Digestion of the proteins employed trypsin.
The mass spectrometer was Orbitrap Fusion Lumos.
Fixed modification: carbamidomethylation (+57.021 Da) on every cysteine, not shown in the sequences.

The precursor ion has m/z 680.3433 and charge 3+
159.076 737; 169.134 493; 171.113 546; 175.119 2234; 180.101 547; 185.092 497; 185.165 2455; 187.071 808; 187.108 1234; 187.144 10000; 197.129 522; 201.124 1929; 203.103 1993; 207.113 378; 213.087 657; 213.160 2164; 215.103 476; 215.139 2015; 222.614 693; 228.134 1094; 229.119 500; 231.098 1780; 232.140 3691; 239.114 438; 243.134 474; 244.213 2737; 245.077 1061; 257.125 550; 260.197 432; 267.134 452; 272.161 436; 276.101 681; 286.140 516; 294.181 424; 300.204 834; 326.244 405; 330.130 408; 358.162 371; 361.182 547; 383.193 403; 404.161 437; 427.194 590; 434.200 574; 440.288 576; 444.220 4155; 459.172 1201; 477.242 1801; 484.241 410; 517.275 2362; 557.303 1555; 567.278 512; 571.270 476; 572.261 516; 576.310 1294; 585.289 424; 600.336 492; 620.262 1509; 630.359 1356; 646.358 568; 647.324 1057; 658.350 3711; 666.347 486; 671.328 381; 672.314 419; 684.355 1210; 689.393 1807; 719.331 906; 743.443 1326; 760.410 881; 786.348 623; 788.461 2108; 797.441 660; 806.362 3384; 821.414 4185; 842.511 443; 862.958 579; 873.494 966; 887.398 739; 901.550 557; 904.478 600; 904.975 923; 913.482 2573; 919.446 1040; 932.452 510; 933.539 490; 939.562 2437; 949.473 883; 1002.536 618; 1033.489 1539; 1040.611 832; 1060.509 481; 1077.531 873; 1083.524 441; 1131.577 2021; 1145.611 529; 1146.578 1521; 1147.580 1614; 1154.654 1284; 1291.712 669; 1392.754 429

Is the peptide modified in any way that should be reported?
Yes, it has oxidation on M9.

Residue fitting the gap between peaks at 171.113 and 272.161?
The residue matching the gap of 101.048 is threonine (T), residue mass 101.048.

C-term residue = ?
Arginine [R].

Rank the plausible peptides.
- LGTETTVLM[Oxidation]QQYTLPDGR (near certain, 99%)

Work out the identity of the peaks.
171.113 (b_2), 175.119 (y_1), 222.614 (y_4^2+), 232.140 (y_2), 272.161 (b_3), 383.193 (b_4-H2O), 404.161 (internal-M[Oxidation]QQ), 427.194 (y_4-NH3), 444.220 (y_4), 484.241 (b_5-H2O), 557.303 (y_5), 585.289 (b_6-H2O), 658.350 (y_6), 684.355 (b_7-H2O), 797.441 (b_8-H2O), 821.414 (y_7), 932.452 (y_8-NH3), 949.473 (y_8), 1060.509 (y_9-NH3), 1077.531 (y_9)
Likely co-fragmented peptide: TITGFQTHNTPVLIGVGER, 3+, precursor 680.70. Ions: 215.139 (b_2), 361.182 (y_3), 517.275 (y_5), 630.359 (y_6), 743.443 (y_7), 842.511 (y_8), 939.562 (y_9), 1040.611 (y_10), 1154.654 (y_11), 1291.712 (y_12), 1392.754 (y_13)